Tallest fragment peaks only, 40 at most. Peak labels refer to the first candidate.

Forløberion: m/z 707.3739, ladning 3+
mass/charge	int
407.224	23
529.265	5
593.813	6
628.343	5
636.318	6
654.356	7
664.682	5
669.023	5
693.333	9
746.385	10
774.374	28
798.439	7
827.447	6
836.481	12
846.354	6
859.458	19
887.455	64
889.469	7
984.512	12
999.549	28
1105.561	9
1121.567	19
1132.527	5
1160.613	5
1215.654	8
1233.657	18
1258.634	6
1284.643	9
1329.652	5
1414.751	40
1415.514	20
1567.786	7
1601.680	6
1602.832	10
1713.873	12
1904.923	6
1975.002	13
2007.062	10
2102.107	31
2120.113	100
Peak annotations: 407.224 = y3; 693.333 = b11(2+); 774.374 = b6; 836.481 = y7; 859.458 = y14-H2O(2+); 887.455 = b7; 984.512 = b8; 999.549 = y8; 1121.567 = b9; 1215.654 = y10-H2O; 1233.657 = y10; 1284.643 = b10; 1567.786 = b13-H2O; 1713.873 = b14; 2120.113 = precursor
Shortlist:
#1 DLREPYIPHYTSLKPYK, fairly confident, 90%
Modifications: none
Calculated monoisotopic mass: 2119.1102 Da
Error: -4.9 ppm
Backbone bonds with an ion: 7 of 16
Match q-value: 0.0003
Protein: Ciliary microtubule inner protein 2A (Cimip2a, Q9D4K5)
Position in protein: 80-96

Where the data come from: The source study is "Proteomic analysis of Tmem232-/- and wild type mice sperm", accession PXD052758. The sample was obtained from Mus musculus. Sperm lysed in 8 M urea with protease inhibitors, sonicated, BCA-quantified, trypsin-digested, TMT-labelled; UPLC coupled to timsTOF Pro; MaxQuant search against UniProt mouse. Experimental condition: material: sperm from caudal epididymis; time: 8 weeks old; multiplexed genotypes: Tmem232 knockout and wild type. Digestion was done with trypsin. Instrument of acquisition: timsTOF Pro. Fragments with a clear isotope pattern were recalculated as singly charged ions.